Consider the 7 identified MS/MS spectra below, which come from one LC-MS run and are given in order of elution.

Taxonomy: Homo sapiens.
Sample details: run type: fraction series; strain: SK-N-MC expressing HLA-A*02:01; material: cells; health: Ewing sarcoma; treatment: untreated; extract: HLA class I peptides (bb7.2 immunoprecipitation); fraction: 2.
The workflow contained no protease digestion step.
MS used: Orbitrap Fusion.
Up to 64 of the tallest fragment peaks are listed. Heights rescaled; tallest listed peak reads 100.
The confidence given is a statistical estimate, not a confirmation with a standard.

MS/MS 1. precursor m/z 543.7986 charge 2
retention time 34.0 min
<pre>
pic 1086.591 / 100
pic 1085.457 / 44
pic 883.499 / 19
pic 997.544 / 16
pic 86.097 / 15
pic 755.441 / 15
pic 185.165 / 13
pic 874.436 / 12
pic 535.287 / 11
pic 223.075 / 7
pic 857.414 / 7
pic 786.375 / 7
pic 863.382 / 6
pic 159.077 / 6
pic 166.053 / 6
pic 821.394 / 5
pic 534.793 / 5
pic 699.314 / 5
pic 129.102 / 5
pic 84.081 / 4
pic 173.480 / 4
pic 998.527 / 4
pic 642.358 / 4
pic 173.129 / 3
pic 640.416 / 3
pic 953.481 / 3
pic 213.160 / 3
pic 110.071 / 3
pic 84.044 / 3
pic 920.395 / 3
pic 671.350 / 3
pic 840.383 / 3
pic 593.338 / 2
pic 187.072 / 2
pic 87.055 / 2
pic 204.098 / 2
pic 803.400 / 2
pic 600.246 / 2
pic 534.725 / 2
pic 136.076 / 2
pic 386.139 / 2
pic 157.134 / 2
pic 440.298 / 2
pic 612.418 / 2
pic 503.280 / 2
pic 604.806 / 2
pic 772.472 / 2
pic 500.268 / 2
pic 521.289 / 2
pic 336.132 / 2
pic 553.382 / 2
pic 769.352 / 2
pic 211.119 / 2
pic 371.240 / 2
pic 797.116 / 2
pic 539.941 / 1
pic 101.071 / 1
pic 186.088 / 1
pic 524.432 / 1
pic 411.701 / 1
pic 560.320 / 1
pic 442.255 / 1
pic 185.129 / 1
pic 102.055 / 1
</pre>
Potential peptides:
1. LVARISDQNA (confidence 0.99)
Peaks accounted for: 204.098 (y_2), 803.400 (y_7), 874.436 (y_8), 213.160 (b_2), 440.298 (b_4), 553.382 (b_5), 640.416 (b_6), 755.441 (b_7), 883.499 (b_8), 442.255 (b_8++), 997.544 (b_9), 186.088 (y_2-H2O), 187.072 (y_2-NH3), 786.375 (y_7-NH3), 857.414 (y_8-NH3), 185.165 (a_2), 612.418 (a_6), 534.793 (precursor-H2O++), 535.287 (precursor-NH3++), 1086.591 (precursor), 84.044 (imm(Q-NH3)), 86.097 (imm(L/I)), 87.055 (imm(N)), 101.071 (imm(Q))

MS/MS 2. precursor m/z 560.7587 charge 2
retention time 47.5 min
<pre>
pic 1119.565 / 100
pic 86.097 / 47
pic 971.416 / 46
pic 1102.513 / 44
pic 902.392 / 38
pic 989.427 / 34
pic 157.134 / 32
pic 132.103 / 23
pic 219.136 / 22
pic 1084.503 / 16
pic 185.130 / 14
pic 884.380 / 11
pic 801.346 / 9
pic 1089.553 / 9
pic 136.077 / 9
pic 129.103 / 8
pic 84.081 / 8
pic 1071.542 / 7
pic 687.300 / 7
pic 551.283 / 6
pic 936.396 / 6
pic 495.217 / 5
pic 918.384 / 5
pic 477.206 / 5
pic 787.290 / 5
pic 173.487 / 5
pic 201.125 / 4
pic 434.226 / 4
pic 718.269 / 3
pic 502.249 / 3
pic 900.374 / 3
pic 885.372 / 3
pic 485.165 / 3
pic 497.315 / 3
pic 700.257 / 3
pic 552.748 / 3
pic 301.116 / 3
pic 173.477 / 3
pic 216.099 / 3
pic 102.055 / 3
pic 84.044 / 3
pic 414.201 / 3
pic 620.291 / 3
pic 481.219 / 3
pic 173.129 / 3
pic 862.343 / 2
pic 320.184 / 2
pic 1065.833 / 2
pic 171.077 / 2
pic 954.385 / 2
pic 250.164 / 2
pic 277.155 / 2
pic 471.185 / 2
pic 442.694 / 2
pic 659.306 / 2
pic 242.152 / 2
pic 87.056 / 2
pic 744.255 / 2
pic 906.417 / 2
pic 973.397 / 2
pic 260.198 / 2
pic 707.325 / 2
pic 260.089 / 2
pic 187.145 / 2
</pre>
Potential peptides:
1. ALGGDSGENTSL (confidence 0.99)
Peaks accounted for: 132.103 (y_1), 219.136 (y_2), 320.184 (y_3), 434.226 (y_4), 620.291 (y_6), 707.325 (y_7), 936.396 (y_10), 185.130 (b_2), 242.152 (b_3), 414.201 (b_5), 687.300 (b_8), 801.346 (b_9), 902.392 (b_10), 989.427 (b_11), 201.125 (y_2-H2O), 862.343 (y_9-NH3), 918.384 (y_10-H2O), 884.380 (b_10-H2O), 885.372 (b_10-NH3), 971.416 (b_11-H2O), 157.134 (a_2), 659.306 (a_8), 216.099 (NT internal), 260.089 (GDS internal), 301.116 (GEN internal), 84.044 (imm(E-H2O)), 86.097 (imm(L/I)), 87.056 (imm(N)), 102.055 (imm(E))

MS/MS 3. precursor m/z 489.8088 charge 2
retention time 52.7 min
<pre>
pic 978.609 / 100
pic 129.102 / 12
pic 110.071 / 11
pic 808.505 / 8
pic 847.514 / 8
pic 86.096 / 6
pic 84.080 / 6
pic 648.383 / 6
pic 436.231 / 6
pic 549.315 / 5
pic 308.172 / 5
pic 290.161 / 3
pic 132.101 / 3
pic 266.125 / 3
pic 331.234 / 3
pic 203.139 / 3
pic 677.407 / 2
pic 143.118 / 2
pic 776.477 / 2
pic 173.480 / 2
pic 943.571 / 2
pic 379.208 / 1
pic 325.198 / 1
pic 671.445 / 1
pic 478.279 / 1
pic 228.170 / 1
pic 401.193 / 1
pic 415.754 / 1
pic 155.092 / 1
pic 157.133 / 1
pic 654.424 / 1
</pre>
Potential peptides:
1. GLHQIVKAL (confidence 0.99)
Peaks accounted for: 132.101 (y_1), 203.139 (y_2), 331.234 (y_3), 671.445 (y_6), 808.505 (y_7), 308.172 (b_3), 436.231 (b_4), 549.315 (b_5), 648.383 (b_6), 776.477 (b_7), 847.514 (b_8), 654.424 (y_6-NH3), 290.161 (b_3-H2O), 143.118 (a_2), 978.609 (precursor), 379.208 (LHQ internal), 478.279 (HQIV internal), 84.080 (imm(K-NH3)), 86.096 (imm(L/I)), 110.071 (imm(H))

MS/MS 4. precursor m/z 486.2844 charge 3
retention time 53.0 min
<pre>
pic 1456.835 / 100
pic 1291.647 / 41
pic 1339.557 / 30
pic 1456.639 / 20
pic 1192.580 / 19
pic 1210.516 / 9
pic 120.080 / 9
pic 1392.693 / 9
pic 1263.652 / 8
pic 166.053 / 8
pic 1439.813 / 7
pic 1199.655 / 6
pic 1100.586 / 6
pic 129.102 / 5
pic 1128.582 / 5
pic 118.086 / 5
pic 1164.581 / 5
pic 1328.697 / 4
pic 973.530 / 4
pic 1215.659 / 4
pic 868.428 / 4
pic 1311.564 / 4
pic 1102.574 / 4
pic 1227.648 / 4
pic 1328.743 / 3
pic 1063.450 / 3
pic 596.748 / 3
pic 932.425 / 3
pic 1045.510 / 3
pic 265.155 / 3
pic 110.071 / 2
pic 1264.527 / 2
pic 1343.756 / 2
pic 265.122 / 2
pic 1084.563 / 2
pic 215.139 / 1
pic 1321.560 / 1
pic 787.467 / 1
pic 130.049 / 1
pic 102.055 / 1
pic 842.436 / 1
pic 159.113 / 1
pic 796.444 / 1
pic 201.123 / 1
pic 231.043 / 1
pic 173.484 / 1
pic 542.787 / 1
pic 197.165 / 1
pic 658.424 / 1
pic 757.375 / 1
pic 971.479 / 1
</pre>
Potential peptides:
1. KLLEGEEERLKL (confidence 0.90)
Peaks accounted for: 658.424 (y_5), 787.467 (y_6), 973.530 (y_8), 1102.574 (y_9), 1215.659 (y_10), 1328.743 (y_11), 1084.563 (b_9), 542.787 (b_9++), 1456.835 (precursor), 102.055 (imm(E))

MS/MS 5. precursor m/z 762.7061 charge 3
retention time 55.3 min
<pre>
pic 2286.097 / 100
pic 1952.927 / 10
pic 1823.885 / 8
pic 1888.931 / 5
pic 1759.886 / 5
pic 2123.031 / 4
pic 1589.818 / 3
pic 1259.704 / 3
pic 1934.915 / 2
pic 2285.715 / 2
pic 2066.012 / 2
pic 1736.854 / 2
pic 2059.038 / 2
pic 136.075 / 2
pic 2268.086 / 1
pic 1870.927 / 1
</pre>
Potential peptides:
1. YGIESM[Oxidation]SQDTEVRSRVVGGSL (confidence 0.90)
Peaks accounted for: 1259.704 (y_12), 1589.818 (y_15), 1736.854 (y_16), 1823.885 (y_17), 1952.927 (y_18), 2066.012 (y_19), 2123.031 (y_20), 1759.886 (y_17-CH4SO), 1888.931 (y_18-CH4SO), 1934.915 (y_18-H2O), 2059.038 (y_20-CH4SO), 2286.097 (precursor), 136.075 (imm(Y))

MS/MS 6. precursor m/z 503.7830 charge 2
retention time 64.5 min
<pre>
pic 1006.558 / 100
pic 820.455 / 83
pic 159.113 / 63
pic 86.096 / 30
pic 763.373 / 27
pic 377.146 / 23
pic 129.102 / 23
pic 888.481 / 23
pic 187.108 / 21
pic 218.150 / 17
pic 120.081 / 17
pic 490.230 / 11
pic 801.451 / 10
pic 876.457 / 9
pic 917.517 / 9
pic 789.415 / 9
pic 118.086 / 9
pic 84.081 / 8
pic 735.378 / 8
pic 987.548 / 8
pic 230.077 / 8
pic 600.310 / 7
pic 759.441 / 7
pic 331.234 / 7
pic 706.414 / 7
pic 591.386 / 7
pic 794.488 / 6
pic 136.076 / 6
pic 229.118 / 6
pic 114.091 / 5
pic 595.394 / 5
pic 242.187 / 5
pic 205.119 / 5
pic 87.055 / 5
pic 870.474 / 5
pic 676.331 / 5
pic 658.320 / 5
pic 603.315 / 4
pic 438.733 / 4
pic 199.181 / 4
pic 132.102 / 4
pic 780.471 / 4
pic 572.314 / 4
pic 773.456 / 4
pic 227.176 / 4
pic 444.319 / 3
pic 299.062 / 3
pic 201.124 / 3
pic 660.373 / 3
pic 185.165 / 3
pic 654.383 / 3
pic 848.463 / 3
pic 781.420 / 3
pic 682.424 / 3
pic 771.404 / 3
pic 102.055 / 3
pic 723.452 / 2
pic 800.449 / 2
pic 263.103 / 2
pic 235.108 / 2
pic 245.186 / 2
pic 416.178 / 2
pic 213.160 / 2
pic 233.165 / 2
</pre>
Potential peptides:
1. SVNDFIIKA (confidence 0.99)
Peaks accounted for: 218.150 (y_2), 331.234 (y_3), 444.319 (y_4), 591.386 (y_5), 706.414 (y_6), 820.455 (y_7), 187.108 (b_2), 416.178 (b_4), 676.331 (b_6), 789.415 (b_7), 917.517 (b_8), 201.124 (y_2-NH3), 658.320 (b_6-H2O), 771.404 (b_7-H2O), 159.113 (a_2), 1006.558 (precursor), 199.181 (II-CO internal), 227.176 (II internal), 230.077 (ND internal), 235.108 (DF-CO internal), 242.187 (IK internal), 263.103 (DF internal), 377.146 (NDF internal), 490.230 (NDFI internal), 84.081 (imm(K-NH3)), 86.096 (imm(L/I)), 87.055 (imm(N)), 120.081 (imm(F))

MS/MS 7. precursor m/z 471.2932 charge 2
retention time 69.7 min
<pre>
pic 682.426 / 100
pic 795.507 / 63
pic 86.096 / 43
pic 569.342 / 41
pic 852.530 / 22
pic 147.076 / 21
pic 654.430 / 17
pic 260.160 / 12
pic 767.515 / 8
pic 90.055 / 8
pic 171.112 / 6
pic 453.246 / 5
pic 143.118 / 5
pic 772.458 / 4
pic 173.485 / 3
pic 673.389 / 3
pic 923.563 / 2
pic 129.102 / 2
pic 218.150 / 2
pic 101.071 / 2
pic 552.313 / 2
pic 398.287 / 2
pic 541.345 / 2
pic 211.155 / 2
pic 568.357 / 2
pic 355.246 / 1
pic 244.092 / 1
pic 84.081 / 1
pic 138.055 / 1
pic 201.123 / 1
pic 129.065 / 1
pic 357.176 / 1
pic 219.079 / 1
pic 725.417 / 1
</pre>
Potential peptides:
1. RVVDVILGA (confidence 0.90)
2. KAQLQLLGA (confidence 0.05)
Peaks accounted for for the leading candidate: 90.055 (y_1), 147.076 (y_2), 260.160 (y_3), 355.246 (b_3), 569.342 (b_5), 682.426 (b_6), 795.507 (b_7), 852.530 (b_8), 129.065 (y_2-H2O), 453.246 (b_4-NH3), 552.313 (b_5-NH3), 541.345 (a_5), 654.430 (a_6), 767.515 (a_7), 143.118 (LG-CO internal), 171.112 (LG internal), 86.096 (imm(L/I))